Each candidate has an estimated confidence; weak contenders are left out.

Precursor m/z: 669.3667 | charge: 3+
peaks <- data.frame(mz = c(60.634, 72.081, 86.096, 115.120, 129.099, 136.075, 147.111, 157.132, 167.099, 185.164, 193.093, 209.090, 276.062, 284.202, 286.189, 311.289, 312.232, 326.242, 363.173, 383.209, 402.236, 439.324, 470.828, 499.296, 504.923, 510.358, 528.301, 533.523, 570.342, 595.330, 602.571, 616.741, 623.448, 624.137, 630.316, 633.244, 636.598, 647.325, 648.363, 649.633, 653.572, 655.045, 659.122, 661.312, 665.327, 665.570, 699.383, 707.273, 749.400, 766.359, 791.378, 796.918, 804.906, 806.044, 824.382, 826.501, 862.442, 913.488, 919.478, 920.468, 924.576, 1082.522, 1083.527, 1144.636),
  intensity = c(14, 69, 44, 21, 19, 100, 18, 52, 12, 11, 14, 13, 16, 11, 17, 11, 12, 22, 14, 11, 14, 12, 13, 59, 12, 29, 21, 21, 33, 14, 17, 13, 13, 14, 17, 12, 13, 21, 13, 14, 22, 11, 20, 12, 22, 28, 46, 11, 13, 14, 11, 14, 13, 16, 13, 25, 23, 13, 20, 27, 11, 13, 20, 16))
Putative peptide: LAVLLISDVYGYEAPNLR
Posterior probability: 0.99
Modifications: none
Molecular formula: C93H148N22O27
Calculated monoisotopic mass: 2005.0884 Da
Error: -5.1 ppm
Intensity explained: 41%
Observed mass: 2005.078 Da
Stretches of unproven order: L1-V3, S7-V9, P15-R18
Annotated peaks: 136.075: immonium Y; 72.081: immonium V; 499.296: y4; 157.132: a2; 699.383: y6; 86.096: immonium L/I; 570.342: y5; 510.358: b5; 862.442: y7; 326.242: internal-VLL; 919.478: y8; 623.448: b6; 1082.522: y9; 924.576: b9; 284.202: b3

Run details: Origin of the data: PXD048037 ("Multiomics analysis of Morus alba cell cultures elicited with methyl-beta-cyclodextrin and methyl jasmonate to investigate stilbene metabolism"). The sample was sourced from Morus alba. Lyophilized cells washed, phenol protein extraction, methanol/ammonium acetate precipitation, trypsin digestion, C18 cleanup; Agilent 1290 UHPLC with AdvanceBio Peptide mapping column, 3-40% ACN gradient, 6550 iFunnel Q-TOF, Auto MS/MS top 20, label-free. The sample: material: suspension culture cells; extract: total protein, phenol extraction, tryptic digest. Digestion was done with trypsin. MS2 spectra: CID, acquired on 6550 iFunnel Q-TOF LC/MS.